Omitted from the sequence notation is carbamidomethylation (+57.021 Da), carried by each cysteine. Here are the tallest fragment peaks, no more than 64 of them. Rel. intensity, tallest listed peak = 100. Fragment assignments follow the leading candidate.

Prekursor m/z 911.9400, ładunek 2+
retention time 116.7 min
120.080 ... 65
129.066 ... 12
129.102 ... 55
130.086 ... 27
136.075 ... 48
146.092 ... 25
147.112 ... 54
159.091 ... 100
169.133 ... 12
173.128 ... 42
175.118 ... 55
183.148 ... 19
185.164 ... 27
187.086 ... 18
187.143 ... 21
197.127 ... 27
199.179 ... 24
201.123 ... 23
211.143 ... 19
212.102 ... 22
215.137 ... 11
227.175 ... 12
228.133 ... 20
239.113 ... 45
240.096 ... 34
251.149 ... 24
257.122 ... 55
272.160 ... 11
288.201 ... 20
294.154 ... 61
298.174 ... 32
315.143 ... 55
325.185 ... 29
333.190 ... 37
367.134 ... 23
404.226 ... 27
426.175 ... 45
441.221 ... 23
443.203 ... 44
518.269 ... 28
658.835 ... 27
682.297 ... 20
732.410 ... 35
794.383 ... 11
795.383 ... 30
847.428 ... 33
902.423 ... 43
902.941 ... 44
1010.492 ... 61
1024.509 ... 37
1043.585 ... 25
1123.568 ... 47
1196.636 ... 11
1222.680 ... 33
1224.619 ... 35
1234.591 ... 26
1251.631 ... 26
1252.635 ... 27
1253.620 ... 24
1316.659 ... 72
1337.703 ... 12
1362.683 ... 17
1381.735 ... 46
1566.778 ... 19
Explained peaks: 147.112 = y1; 333.190 = y2; 404.226 = y3; 518.269 = y4; 732.410 = y6; 847.428 = y7; 1010.492 = y8; 1123.568 = y9; 1251.631 = y10; 257.122 = b2; 443.203 = b3; 129.102 = y1-H2O; 130.086 = y1-NH3; 1234.591 = y10-NH3; 1362.683 = y11-NH3; 239.113 = b2-H2O; 240.096 = b2-NH3; 426.175 = b3-NH3; 682.297 = b5-NH3; 794.383 = b6-H2O; 795.383 = b6-NH3; 902.941 = p-NH3++; 187.143 = internal TL-CO; 197.127 = internal TL-H2O; 215.137 = internal TL; 228.133 = internal LN; 315.143 = internal QW; 136.075 = imm(Y); 159.091 = imm(W); 1252.635 = y10 isotope
Peptide candidates: {"QQWQQLYDTLNAWK picked at isotope +1": "uncertain, 45%", "QQWQ(deam)QLYDTLNAWK": "uncertain, 40%"}
Either deamidation, or the instrument picked a heavier isotope.
Protein: Eukaryotic translation initiation factor 3 subunit M (EIF3M, Q7L2H7) | Residues: 345-358 | Organism: Homo sapiens

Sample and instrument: Sample organism: Homo sapiens. Conditions of this sample: run type: fraction series; strain: HEK293; material: cells; dose: 1 mg peptide; fraction: 03. The proteins underwent trypsin digestion. Fragmentation was done with HCD.